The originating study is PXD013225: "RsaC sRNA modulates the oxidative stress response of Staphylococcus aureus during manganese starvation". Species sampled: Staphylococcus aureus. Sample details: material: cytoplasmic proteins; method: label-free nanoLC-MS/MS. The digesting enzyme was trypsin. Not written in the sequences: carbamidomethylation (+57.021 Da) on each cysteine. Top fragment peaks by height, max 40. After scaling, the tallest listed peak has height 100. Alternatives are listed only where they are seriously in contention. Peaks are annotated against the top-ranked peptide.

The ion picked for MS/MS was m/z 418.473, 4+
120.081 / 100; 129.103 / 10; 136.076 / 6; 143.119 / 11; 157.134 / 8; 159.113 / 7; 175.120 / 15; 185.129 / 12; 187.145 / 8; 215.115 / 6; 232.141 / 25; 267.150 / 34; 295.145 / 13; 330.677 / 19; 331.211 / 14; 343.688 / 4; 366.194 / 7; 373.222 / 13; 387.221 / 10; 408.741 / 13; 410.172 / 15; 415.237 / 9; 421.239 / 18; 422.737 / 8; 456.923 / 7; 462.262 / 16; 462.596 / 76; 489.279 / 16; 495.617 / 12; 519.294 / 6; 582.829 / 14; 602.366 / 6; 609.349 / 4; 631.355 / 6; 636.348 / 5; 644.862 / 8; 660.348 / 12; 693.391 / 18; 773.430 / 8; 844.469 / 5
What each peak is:
  120.08 imm(F)
  136.08 imm(Y)
  157.13 int. LA-CO
  175.12 y1
  185.13 int. LA
  215.12 y2-NH3
  232.14 y2
  267.15 a2
  295.15 b2
  331.21 y3
  410.17 b3
  421.24 y11+++
  489.28 y5
  582.83 y10++
  602.37 y6
  631.36 y11++
  660.35 int. PKRYD
  773.43 int. PKRYDL
Rank 1: FFDPKRYDLASVGR (confidence 99%)
Modified residues: none | Chemical formula: C77H115N21O21 | Explained intensity: 54% | Bonds covered: 8 of 13 | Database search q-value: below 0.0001 | Protein: DNA-directed RNA polymerase subunit beta (rpoB, Q932F8) | Position in protein: 259-272 | Residues whose order the peaks leave open: K5-D8, A10-S11